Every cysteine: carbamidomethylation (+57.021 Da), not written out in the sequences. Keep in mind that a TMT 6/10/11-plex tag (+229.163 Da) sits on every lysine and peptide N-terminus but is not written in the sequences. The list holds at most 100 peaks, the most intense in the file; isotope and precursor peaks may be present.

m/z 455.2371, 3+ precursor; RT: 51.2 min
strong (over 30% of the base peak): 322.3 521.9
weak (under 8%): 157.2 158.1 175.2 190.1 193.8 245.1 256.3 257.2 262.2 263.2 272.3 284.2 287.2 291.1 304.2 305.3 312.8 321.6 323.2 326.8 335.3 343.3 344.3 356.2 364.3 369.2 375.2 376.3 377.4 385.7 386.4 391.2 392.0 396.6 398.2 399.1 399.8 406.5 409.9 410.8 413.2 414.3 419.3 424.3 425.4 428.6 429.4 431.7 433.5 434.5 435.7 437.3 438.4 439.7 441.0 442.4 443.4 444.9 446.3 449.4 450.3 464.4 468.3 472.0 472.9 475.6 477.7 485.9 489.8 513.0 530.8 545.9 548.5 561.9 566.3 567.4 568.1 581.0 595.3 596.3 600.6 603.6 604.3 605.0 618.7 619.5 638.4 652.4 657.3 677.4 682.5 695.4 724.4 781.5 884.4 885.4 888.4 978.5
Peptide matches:
1. RPWEEDFR - confident
Modified residues: only the fixed ones
Theoretical neutral mass: 1362.6883 Da
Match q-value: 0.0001
Protein's organism: Homo sapiens
Order not fixed by the main ion series: R1-D6, F7-R8
Annotated peaks: y2 at 322.3, b6(2+) at 521.9

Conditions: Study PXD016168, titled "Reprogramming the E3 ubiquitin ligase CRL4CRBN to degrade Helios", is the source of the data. The sample was taken from Homo sapiens. Experimental condition: run type: fraction series; strain: Jurkat; material: cells; health: T-cell acute lymphoblastic leukemia cell line; time: 4 hours; tmt channels: vehicle (DMSO) x3, ALV1 1 µM, ALV2 1 µM; fraction: 19. Proteins were digested with trypsin. How were the spectra acquired? On Orbitrap Fusion Lumos, using CID. Expect fragment mass errors of up to 0.5 m/z.